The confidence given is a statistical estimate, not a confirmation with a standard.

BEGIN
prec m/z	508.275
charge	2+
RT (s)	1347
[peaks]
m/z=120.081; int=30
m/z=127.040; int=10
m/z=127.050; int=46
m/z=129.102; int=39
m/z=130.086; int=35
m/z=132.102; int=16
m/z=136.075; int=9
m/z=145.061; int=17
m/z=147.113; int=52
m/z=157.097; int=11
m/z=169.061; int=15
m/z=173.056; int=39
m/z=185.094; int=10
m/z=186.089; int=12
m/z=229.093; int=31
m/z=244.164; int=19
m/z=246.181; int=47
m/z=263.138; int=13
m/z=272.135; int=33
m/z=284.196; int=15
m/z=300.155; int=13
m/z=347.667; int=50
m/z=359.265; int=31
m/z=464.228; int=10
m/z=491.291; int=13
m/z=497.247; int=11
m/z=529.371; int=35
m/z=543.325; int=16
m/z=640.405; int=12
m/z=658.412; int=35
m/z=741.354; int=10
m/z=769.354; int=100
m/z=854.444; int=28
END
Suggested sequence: GDGQEGLLVK (prob. 0.99)
Elemental formula: C43H74N12O16; Monoisotopic mass: 1014.5346 Da; Explained intensity: 43%; Backbone bonds with an ion: 6 of 9; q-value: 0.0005; Protein match: Autophagy protein Atg27, putative (AFUA_1G15250, Q4WRS6); Residues: 131-140; Neutral mass: 1014.535 Da; Residues the ladder does not order: G1-D2, G3-Q4, G6-L7
Peak identities:
147.11	y1 +K
246.18	y2 +V
359.27	y3 +L
529.37	y5 +GL
658.41	y6 +E
173.06	b2 +GD
129.10	y1-H2O
130.09	y1-NH3
640.41	y6-H2O
145.06	a2
284.20	internal GLL
300.16	internal EGL

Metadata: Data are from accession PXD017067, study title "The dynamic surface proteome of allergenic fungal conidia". Sample conditions: material: resting conidia. Digestion of the proteins employed trypsin. The instrument used was Q Exactive.